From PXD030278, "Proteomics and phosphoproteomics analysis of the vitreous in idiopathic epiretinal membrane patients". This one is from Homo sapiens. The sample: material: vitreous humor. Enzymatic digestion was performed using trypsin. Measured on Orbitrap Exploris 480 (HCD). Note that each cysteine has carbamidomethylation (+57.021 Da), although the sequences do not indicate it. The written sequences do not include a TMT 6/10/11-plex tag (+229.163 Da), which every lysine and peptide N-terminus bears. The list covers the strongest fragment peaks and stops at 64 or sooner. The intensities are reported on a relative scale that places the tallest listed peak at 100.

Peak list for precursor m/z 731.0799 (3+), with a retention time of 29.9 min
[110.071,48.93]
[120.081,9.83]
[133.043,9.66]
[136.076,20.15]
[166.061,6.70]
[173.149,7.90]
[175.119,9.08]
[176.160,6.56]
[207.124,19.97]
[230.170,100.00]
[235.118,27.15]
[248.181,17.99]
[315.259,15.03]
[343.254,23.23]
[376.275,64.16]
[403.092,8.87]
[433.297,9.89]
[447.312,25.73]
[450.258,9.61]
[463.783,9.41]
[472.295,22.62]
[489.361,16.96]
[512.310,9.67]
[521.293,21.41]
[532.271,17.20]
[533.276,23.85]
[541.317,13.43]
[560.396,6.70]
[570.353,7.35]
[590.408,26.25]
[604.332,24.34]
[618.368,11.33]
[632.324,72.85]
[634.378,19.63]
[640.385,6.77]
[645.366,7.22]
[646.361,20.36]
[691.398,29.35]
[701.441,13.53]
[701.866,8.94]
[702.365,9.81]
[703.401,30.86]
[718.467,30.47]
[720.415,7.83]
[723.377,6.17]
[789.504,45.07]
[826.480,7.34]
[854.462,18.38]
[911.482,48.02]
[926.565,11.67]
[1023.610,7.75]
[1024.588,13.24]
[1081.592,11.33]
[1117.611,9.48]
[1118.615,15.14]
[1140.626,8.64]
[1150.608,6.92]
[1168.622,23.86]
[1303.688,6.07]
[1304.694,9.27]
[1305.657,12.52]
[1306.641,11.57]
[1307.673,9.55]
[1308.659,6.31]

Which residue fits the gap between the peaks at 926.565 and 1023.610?
That is a gap of 97.045, so it matches proline (P) (residue mass 97.053).

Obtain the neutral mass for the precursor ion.
That works out to 2190.218 Da: (m/z − 1.00728) × 3.

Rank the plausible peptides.
GYAIGYGIGSPHAQTIK
Match confidence: confident
Alternatives: none found

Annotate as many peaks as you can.
110.071 -> immonium H, 136.076 -> immonium Y, 207.124 -> internal PH-28, 230.170 -> intact tag, 235.118 -> internal PH, 376.275 -> y(1), 450.258 -> b(2), 463.783 -> y(6)^2, 489.361 -> y(2), 512.310 -> y(7)^2, 521.293 -> b(3), 590.408 -> y(3), 634.378 -> b(4), 691.398 -> b(5), 701.441 -> y(4)-17, 701.866 -> b(12)^2, 702.365 -> b(12)^2 M+1, 718.467 -> y(4), 789.504 -> y(5), 854.462 -> b(6), 911.482 -> b(7), 926.565 -> y(6), 1023.610 -> y(7), 1081.592 -> b(9), 1140.626 -> a(10), 1150.608 -> b(10)-18, 1168.622 -> b(10)